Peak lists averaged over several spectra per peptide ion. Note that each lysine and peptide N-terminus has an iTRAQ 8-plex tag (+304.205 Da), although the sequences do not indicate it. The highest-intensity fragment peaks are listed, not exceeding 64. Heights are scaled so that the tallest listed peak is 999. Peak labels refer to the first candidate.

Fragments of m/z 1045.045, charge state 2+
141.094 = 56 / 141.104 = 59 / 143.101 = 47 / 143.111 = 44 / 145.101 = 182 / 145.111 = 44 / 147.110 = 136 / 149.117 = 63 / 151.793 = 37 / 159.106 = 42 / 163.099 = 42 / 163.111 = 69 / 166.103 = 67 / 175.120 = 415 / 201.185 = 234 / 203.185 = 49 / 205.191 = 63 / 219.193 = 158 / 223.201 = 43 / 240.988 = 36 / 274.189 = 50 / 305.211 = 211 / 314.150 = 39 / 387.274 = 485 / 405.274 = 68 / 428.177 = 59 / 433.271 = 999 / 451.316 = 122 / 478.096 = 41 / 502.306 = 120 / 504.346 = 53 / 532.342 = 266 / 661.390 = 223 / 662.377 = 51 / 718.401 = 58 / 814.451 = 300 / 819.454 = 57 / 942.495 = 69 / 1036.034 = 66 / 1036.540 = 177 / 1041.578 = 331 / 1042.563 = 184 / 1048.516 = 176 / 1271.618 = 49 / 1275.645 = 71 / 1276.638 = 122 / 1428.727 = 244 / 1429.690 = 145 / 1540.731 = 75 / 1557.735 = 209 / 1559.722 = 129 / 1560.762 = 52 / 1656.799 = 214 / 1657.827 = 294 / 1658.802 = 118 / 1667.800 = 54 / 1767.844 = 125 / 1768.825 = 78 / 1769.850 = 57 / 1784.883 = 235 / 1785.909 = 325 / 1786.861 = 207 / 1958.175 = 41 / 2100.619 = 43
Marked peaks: 175.120 y(1); 274.189 y(2); 305.211 cleaved tag; 387.274 y(3); 405.274 a(1); 428.177 int PSQD; 433.271 b(1); 502.306 y(4); 504.346 a(2); 532.342 b(2); 661.390 b(3); 718.401 b(4); 814.451 y(7); 819.454 b(5); 942.495 y(8); 1036.034 precursor-H2O++; 1036.540 precursor-NH3++; 1041.578 y(9); 1048.516 b(8); 1275.645 b(10); 1428.727 y(14); 1540.731 y(15)-NH3; 1557.735 y(15); 1656.799 y(16); 1657.827 y(16) 13C
Best candidate: QVEGTGGDVQPSQDLVR [99%]
Formula: C80[13C]7H145N26[15N]O32
Calculated mass: 2088.0754 Da
Intensity explained: 59%
Cleavages seen: 12 of 16
Protein: Chaperone protein ClpB (clpB, P63284)
Residues the ladder does not order: G6-D8, P11-Q13

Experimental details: Sample: Escherichia coli. Fragmentation mode: HCD.